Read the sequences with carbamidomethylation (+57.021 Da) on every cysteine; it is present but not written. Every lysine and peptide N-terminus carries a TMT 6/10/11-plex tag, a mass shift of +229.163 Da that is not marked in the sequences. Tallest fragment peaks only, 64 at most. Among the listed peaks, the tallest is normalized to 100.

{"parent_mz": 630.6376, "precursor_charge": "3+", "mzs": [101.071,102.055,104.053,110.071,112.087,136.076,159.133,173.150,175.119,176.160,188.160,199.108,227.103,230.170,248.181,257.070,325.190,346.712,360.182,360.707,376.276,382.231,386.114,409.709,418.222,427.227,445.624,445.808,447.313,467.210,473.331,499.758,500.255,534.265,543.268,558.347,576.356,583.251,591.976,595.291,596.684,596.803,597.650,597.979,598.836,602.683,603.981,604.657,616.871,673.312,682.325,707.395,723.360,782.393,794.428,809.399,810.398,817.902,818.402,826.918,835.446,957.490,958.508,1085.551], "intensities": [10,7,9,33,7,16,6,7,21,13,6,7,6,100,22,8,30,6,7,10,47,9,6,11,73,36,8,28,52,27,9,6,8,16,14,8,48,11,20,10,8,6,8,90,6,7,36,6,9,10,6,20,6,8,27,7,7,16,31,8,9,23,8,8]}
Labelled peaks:
y(1) +K 376.276
y(2) +A 447.313
y(3) +E 576.356
y(4) +M 707.395
y(5) +S 794.428
y(6) +Y 957.490
b(6)^2 467.210
y(3)-H2O 558.347
b(4)-H3PO4^2 325.190
b(5)-H3PO4^2 360.707
b(6)-H3PO4^2 418.222
b(7)-H3PO4^2 499.758
b(8)-H3PO4^2 543.268
b(8)-H2O^2 583.251
b(10)-H3PO4^2 673.312
precursor-H3PO4^3 597.979
imm(E) 102.055
imm(M) 104.053
imm(H) 110.071
imm(R-NH3) 112.087
imm(Y) 136.076
intact tag 230.170
Possible peptides: {"HRGS[Phospho]ADYSMEAK": "high, 99%"}
Modifications: phosphorylation on S4
Chemical formula: C71[13C]8H127N20[15N]2O27PS
Precursor error: +0.1 ppm
Intensity explained: 58%
Protein match: Transducin-like enhancer protein 3 (Tle3, Q9JIT3)
Position in protein: 214-225
Species: Rattus norvegicus
Precursor neutral mass: 1888.891 Da
Residues the ladder does not order: H1-D6

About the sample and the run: The sample was taken from Rattus norvegicus. Recorded for this sample: strain: INS-1E; material: cell lysate; medium: Krebs-Ringer bicarbonate HEPES buffer; extract: TiO2 phosphopeptide-enriched; multiplexed conditions: high glucose 16.7 mM and low glucose 2.5 mM at 5, 30 and 60 min. The enzyme used for digestion was trypsin. The experiment used LTQ Orbitrap Elite as its mass spectrometer.